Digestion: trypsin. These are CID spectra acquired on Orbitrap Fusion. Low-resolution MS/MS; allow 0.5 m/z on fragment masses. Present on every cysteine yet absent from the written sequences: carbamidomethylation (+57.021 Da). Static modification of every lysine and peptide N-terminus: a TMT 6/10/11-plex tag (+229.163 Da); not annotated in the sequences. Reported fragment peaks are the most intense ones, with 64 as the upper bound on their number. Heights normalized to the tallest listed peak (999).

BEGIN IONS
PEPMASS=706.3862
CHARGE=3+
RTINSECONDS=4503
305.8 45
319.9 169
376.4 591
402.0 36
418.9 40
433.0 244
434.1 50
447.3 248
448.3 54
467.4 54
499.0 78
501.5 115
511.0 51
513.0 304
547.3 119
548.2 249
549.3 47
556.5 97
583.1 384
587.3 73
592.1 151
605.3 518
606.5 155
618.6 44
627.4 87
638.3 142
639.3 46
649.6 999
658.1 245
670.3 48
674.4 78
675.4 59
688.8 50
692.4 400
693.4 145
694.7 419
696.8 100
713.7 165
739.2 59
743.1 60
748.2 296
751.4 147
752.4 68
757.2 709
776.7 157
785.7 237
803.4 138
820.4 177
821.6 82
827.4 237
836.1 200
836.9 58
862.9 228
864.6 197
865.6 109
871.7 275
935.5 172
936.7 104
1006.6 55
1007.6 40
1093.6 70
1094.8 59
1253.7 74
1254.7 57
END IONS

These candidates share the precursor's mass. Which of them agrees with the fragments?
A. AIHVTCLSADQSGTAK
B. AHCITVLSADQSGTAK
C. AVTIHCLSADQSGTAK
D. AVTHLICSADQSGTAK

Answer: D
Matching b and y ions: 20 for A, 19 for B, 22 for C and 27 for D.

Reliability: near certain
Peak assignments: 649.6: b10++, 757.2: b12++, 376.4: b5++ or y1+, 605.3: y4+, 692.4: y5+, 513.0: b7++, 871.7: b15++, 548.2: y3+, 447.3: y2+, 433.0: b6++, 785.7: b13++, 827.4: b14-NH3++ or b14-H2O++, 862.9: b15-NH3++ or b15-H2O++, 836.1: b14++, 864.6: b6+, 820.4: y6+, 935.5: y7+, 319.9: b4++, 713.7: b11++, 606.5: y4+ isotope, 592.1: b9++, 751.4: b5+, 693.4: y5+ isotope, 638.3: b4+, 803.4: y6-NH3+, 547.3: y9++ or b8-H2O++, 865.6: b6+ isotope, 556.5: b8++, 627.4: y10++, 821.6: y6+ isotope, 674.4: y5-H2O+, 1253.7: y10+, 587.3: y4-H2O+, 752.4: b5+ isotope, 1254.7: y10+ isotope, 448.3: y2+ isotope, 549.3: y3+ isotope, 639.3: b4+ isotope